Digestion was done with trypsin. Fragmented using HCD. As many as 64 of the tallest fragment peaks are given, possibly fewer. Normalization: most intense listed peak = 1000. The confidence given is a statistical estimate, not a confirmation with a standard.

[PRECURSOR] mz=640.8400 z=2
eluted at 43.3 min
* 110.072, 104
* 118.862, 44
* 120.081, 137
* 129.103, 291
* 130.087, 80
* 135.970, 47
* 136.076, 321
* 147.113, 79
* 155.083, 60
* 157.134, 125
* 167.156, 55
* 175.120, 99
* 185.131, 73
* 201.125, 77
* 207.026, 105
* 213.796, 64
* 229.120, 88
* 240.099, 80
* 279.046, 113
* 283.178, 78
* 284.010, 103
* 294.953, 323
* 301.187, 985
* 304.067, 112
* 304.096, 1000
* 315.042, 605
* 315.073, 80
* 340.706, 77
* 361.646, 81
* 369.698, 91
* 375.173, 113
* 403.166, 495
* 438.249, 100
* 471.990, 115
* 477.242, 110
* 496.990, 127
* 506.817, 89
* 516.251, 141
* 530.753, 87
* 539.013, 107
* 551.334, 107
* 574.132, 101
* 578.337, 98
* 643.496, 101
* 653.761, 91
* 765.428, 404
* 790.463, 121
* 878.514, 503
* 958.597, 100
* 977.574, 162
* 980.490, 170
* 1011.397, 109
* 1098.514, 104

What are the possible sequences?
#1 (carb)-Q(deam)MVIDVLHPGK, 99%

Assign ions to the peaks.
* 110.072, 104 H immonium
* 118.862, 44 ?
* 120.081, 137 ?
* 129.103, 291 y1-H2O
* 130.087, 80 y1-NH3
* 135.970, 47 ?
* 136.076, 321 ?
* 147.113, 79 y1
* 155.083, 60 int PG
* 157.134, 125 ?
* 167.156, 55 ?
* 175.120, 99 ?
* 185.131, 73 ?
* 201.125, 77 int ID-CO
* 207.026, 105 ?
* 213.796, 64 ?
* 229.120, 88 int ID
* 240.099, 80 ?
* 279.046, 113 ?
* 283.178, 78 y3-H2O
* 284.010, 103 ?
* 294.953, 323 ?
* 301.187, 985 y3
* 304.067, 112 ?
* 304.096, 1000 b2
* 315.042, 605 ?
* 315.073, 80 ?
* 340.706, 77 ?
* 361.646, 81 ?
* 369.698, 91 ?
* 375.173, 113 a3
* 403.166, 495 b3
* 438.249, 100 y4
* 471.990, 115 ?
* 477.242, 110 ?
* 496.990, 127 ?
* 506.817, 89 ?
* 516.251, 141 b4
* 530.753, 87 ?
* 539.013, 107 ?
* 551.334, 107 y5
* 574.132, 101 ?
* 578.337, 98 ?
* 643.496, 101 ?
* 653.761, 91 ?
* 765.428, 404 y7
* 790.463, 121 ?
* 878.514, 503 y8
* 958.597, 100 ?
* 977.574, 162 y9
* 980.490, 170 b8
* 1011.397, 109 ?
* 1098.514, 104 ?

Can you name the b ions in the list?
b2, b3, b4 and b8.

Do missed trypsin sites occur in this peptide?
None present.

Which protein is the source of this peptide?
Small ribosomal subunit protein eS24 (RPS24, P62847), residues 22 to 32.